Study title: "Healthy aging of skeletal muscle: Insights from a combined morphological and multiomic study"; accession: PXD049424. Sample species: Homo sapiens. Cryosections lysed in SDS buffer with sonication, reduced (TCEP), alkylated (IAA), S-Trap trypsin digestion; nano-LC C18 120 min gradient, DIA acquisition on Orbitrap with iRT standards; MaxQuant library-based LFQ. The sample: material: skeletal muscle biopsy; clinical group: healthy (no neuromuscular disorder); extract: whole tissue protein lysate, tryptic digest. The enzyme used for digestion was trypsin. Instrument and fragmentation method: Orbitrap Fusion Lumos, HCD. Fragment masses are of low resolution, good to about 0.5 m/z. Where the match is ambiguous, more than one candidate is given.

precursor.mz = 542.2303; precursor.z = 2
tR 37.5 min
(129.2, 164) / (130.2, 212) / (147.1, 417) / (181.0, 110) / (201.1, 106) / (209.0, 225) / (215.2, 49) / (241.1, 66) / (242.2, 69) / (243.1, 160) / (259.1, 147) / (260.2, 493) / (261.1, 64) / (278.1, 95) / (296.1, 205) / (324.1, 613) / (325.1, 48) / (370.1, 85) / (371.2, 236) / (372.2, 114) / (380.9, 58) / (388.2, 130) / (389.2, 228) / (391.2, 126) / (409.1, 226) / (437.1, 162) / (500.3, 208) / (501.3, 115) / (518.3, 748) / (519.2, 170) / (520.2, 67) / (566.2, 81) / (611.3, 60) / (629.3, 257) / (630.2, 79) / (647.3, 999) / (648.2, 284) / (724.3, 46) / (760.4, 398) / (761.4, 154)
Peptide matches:
1) C[+47.9847]GDLEEELK (prob. 0.85)
Mods: trioxidation on C1 | Elemental formula: C42H70N10O21S | Calculated monoisotopic mass: 1082.4438 Da | Matched intensity: 78% | Precursor neutral mass: 1082.446 Da | Order taken from the database: C1-G2
Fragment matches:
* 130.2 = y1-NH3+
* 147.1 = y1+
* 181.0 = a2+
* 209.0 = b2+
* 242.2 = y2-H2O+
* 243.1 = y2-NH3+
* 260.2 = y2+
* 296.1 = a3+
* 324.1 = b3+
* 371.2 = y3-H2O+
* 380.9 = y6++
* 389.2 = y3+
* 437.1 = b4+
* 500.3 = y4-H2O+
* 518.3 = y4+
* 519.2 = y4+ 13C
* 566.2 = b5+
* 629.3 = y5-H2O+
* 647.3 = y5+
* 648.2 = y5+ 13C
* 760.4 = y6+
* 761.4 = y6+ 13C